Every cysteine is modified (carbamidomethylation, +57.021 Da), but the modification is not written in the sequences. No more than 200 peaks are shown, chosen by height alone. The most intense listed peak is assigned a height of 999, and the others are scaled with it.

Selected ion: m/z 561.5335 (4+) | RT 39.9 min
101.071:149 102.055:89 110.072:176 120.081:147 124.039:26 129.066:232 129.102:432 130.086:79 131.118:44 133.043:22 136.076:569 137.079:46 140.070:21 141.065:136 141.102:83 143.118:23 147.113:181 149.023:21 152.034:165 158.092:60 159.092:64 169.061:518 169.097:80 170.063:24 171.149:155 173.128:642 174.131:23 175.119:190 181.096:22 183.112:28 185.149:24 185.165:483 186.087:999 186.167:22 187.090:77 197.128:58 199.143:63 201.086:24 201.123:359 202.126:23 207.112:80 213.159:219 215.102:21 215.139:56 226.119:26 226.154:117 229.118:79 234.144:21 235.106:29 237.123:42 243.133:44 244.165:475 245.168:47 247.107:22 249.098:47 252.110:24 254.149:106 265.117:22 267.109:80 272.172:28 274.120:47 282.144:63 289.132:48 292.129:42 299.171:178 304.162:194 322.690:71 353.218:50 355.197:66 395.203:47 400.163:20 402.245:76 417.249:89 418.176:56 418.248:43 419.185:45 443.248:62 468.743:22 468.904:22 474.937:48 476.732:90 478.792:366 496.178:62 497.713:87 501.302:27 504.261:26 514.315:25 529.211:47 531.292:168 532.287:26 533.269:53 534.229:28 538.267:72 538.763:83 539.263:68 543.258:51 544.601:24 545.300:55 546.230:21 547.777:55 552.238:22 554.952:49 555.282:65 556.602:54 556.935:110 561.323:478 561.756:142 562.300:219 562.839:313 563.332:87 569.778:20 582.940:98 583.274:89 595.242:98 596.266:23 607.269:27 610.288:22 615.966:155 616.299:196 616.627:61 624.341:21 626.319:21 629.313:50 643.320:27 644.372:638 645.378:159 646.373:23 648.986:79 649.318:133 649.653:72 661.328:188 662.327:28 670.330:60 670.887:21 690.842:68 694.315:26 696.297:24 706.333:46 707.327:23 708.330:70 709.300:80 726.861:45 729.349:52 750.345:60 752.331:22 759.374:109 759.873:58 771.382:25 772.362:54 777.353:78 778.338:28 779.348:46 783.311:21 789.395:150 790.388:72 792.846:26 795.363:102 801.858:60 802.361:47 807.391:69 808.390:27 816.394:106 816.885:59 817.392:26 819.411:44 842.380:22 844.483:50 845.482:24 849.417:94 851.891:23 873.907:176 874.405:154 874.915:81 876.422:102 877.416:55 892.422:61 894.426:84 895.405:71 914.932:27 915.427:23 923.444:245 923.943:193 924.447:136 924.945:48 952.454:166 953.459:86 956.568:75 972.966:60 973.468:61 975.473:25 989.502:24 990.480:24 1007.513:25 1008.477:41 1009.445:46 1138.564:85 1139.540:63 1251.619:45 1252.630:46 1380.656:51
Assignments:
mz,ion
147.11,y1 +K
244.17,y2 +P
501.30,y4 +KE
661.33,y5 +C
789.40,y6 +Q
395.20,y6^2
952.45,y7 +Y
476.73,y7^2
1138.56,y9 +SV
569.78,y9^2
626.32,y10^2 +I
690.84,y11^2 +E
759.37,y12^2 +H
816.39,y13^2 +N
544.60,y13^3
873.91,y14^2 +D
582.94,y14^3
923.44,y15^2 +V
615.97,y15^3
972.97,y16^2 +V
648.99,y16^3
186.09,b2 +GQ
299.17,b3 +L
129.10,y1-H2O
130.09,y1-NH3
226.15,y2-H2O
355.20,y3-H2O
643.32,y5-H2O
771.38,y6-H2O
772.36,y6-NH3
807.39,y13-H2O^2
914.93,y15-NH3^2
169.06,b2-NH3
282.14,b3-NH3
158.09,a2
400.16,internal CKE-H2O
418.18,internal CKE
496.18,internal DNHE
546.23,internal QCKE
101.07,immonium Q
102.06,immonium E
110.07,immonium H
133.04,immonium C(cam)
136.08,immonium Y
137.08,immonium Y 13C
170.06,b2-NH3 13C
187.09,b2 13C
245.17,y2 13C
583.27,y14^3 13C
616.30,y15^3 13C
649.32,y16^3 13C
649.65,y16^3 13C2
662.33,y5 13C
759.87,y12^2 13C
874.41,y14^2 13C
874.92,y14^2 13C2
915.43,y15-NH3^2 13C
923.94,y15^2 13C
924.45,y15^2 13C2
924.95,y15^2 13C3
953.46,y7 13C
973.47,y16^2 13C
Peptide: GQLVVDNHEISVYQCKEPK
Certainty: 99%
Lower-ranked matches: none in contention
Calculated monoisotopic mass: 2242.1052 Da | Error: -0.1 ppm | Cleavages seen: 15 of 18 | Protein match: Glyceraldehyde-3-phosphate dehydrogenase, testis-specific (GAPDHS, O14556) | Position in protein: 136-154 | Measured neutral mass: 2242.105 Da | Residues whose order the peaks leave open: G1-Q2, S11-V12, K16-E17

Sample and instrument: Species of origin: Homo sapiens. The sample: material: ejaculated spermatozoa. Which fragmentation method? HCD.